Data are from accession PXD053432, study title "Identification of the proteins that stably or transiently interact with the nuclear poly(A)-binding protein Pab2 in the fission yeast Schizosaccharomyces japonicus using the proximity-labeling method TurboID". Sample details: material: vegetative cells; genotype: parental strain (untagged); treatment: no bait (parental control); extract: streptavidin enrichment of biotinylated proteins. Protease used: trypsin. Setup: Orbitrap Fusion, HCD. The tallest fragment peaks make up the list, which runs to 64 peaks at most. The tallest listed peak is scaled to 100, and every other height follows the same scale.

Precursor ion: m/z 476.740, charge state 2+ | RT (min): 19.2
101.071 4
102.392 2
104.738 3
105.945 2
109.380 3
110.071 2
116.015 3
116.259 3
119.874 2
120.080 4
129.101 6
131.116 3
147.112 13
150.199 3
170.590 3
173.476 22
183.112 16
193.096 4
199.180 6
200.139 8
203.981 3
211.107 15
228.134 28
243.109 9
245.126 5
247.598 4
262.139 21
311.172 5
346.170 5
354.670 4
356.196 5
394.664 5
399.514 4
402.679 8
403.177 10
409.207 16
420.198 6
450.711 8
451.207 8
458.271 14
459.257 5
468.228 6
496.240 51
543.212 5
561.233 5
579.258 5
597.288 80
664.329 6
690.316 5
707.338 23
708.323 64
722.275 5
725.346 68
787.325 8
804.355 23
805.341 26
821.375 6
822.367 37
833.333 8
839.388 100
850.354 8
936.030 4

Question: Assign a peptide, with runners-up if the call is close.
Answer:
1. LNQTSFDK - 99%

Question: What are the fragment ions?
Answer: immonium Q = 101.071, immonium F = 120.080, y1-18 = 129.101, y1 = 147.112, a2 = 200.139, b2-17 = 211.107, b2 = 228.134, internal NQ = 243.109, y2 = 262.139, b3 = 356.196, y3 = 409.207, y7^2 = 420.198, p-17^2 = 468.228, y4 = 496.240, y5 = 597.288, y6-18 = 707.338, y6-17 = 708.323, y6 = 725.346, y7-18 = 821.375, y7-17 = 822.367, y7 = 839.388

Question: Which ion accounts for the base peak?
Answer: m/z: 839.388 | Ion: y7 | Description: the last 7 residues (NQTSFDK), charge 1+

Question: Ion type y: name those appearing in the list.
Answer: y1, y2, y3, y4, y5, y6 and y7.

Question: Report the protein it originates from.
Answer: Translationally-controlled tumor protein homolog (tma19, B6K163), residues 74 to 81.

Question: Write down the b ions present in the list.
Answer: b2 and b3.